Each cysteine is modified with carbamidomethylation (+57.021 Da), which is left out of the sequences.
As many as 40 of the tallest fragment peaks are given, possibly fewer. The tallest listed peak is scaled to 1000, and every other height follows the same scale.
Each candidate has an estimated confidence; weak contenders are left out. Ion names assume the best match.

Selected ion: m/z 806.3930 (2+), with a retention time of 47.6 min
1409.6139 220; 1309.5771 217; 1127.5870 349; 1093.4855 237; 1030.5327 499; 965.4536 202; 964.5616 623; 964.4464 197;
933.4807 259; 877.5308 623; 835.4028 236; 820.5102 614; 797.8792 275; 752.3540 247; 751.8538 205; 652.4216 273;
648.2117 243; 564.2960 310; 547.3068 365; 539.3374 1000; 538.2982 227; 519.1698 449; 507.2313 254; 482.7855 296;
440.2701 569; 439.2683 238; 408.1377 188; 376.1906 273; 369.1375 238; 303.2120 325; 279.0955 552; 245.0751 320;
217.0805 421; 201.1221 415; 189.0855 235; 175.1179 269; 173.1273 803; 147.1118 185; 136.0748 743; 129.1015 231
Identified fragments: 147.1118: y1, 303.2120: y2, 440.2701: y3, 539.3374: y4, 652.4216: y5, 820.5102: y7, 877.5308: y8, 439.2683: y8^2, 964.5616: y9, 482.7855: y9^2, 547.3068: y10^2, 519.1698: b4, 648.2117: b5, 129.1015: y1-H2O, 538.2982: y10-H2O^2, 797.8792: parent-NH3^2, 189.0855: int(ES-CO), 217.0805: int(ES), 245.0751: int(DE), 279.0955: int(YD), 408.1377: int(EYD), 136.0748: immonium Y
Proposed sequence: (pyro)-QEYDESGPAIVHRK
Chance of being right: 99%
Error: +1.6 ppm | Explained intensity: 62% | Backbone bonds with an ion: 9 of 13 | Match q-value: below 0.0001
Probably co-isolated: TVTSQEENTLMSNR/2 at m/z 805.38, with 175.1179: y1, 201.1221: b2, 376.1906: y3, 507.2313: y4, 835.4028: y7, 964.4464: y8, 1093.4855: y9

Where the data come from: Sampled organism(s): Sparus aurata. Recorded for this sample: material: skin mucus; treatment: hypoxia. The proteins underwent trypsin digestion. Analysis was carried out on Q Exactive.